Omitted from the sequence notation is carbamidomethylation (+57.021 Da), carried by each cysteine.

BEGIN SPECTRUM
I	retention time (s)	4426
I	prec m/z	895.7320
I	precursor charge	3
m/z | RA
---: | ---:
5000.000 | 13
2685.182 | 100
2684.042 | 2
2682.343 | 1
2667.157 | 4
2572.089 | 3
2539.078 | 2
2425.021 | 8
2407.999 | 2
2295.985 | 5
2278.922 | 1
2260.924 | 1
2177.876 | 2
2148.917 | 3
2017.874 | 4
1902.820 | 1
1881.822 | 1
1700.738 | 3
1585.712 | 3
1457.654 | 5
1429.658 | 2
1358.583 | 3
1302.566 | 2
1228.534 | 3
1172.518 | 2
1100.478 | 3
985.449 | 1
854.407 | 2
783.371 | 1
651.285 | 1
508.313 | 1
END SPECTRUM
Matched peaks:
- 508.313: y4
- 783.371: y6
- 854.407: y7
- 985.449: y8
- 1100.478: y9
- 1228.534: y10
- 2017.874: y17
- 2148.917: y18
- 2295.985: y19
- 2425.021: y20
- 2572.089: y21
- 1172.518: b9
- 651.285: b10++
- 1358.583: b11
- 1457.654: b12
- 1585.712: b13
- 1700.738: b14
- 1902.820: b16
- 2177.876: b18
- 2278.922: b19
- 2539.078: b21
- 2260.924: b19-H2O
- 2407.999: b20-H2O
- 1429.658: a12
- 2685.182: precursor
Proposed peptide: LFEFMHETHEGVQDMACDTFIK
Reliability: 99%
PTMs: only the fixed ones; Molecular formula: C118H173N29O37S3; Calculated mass: 2684.1709 Da; Mass error: +1.2 ppm; Intensity explained: 88%; Cleavages seen: 16 of 21; Measured neutral mass: 2684.174 Da

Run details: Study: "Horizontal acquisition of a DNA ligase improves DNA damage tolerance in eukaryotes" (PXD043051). The sample material stems from Adineta vaga. Conditions of this sample: material: whole animal soluble protein extract. Enzymatic digestion was performed using trypsin. Recorded on timsTOF Pro.